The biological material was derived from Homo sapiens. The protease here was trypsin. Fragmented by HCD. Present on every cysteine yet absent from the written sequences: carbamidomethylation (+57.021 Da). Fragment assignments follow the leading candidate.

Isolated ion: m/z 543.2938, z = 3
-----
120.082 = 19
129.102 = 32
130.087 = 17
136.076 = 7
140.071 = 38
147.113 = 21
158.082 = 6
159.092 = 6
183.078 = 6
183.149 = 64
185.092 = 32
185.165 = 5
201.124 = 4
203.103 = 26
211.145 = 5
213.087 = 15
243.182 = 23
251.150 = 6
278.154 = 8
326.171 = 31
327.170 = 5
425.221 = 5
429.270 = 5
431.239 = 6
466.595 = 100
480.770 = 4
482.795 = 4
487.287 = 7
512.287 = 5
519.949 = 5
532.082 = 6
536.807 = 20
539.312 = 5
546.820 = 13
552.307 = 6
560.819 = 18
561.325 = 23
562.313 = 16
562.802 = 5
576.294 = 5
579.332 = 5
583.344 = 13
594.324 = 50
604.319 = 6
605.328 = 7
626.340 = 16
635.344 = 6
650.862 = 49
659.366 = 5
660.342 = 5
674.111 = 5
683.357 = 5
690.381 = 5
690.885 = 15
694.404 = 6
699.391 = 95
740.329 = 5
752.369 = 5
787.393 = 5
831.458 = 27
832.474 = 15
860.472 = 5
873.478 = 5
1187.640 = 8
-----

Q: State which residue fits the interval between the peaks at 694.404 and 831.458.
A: A gap of 137.054 fits histidine (H), residue mass 137.059.

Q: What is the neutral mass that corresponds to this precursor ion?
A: Evaluating 3 × (m/z − 1.00728) gives 1626.860 Da.

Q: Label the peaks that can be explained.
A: 120.082 imm(F), 129.102 y1-H2O+, 130.087 y1-NH3+, 147.113 y1+, 203.103 a2+, 213.087 b2-H2O+, 278.154 y2+, 326.171 PLD internal, 425.221 y3+, 466.595 y11+++, 536.807 y8++, 594.324 y9++, 650.862 y10++, 690.381 y11-H2O++, 690.885 y11-NH3++, 694.404 y5+, 699.391 y11++, 831.458 y6+, 1187.640 y9+

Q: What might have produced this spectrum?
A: ETPLDLQHRLFMK (firm)